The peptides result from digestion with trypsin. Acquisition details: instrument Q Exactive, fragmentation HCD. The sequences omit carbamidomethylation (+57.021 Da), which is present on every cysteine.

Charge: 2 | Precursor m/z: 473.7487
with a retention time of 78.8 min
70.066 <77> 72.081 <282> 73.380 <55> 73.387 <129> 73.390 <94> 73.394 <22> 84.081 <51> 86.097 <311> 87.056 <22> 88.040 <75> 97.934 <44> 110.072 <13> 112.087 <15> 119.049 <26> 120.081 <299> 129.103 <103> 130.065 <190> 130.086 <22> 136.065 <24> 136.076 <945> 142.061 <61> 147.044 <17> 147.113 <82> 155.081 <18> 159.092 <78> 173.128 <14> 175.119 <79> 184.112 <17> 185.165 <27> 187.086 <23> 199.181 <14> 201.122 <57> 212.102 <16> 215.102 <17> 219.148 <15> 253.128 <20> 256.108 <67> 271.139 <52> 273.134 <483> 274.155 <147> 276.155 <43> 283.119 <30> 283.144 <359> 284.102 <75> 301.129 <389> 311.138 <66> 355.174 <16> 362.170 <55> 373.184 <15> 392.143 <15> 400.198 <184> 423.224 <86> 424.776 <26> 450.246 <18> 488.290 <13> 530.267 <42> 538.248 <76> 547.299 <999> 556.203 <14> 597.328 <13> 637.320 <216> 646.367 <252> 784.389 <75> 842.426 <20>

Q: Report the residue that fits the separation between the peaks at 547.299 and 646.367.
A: The two peaks differ by 99.068; this matches valine (V), residue mass 99.068.

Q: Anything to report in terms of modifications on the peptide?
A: None.

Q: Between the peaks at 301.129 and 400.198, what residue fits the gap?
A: A residue mass of 99.068, that of valine (V), matches the observed gap of 99.069.

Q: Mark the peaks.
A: 70.07 = imm. P, 72.08 = imm. V, 87.06 = a_1, 112.09 = imm. R-NH3, 120.08 = imm. F, 155.08 = internal PG, 159.09 = imm. W, 175.12 = y_1, 273.13 = a_2, 274.16 = y_5++, 283.12 = b_2-H2O, 284.10 = b_2-NH3, 301.13 = b_2, 373.18 = internal PGFA, 400.20 = b_3, 450.25 = y_4, 530.27 = y_5-NH3, 547.30 = y_5, 646.37 = y_6

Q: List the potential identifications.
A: NWVPGFAR (confidence 90%)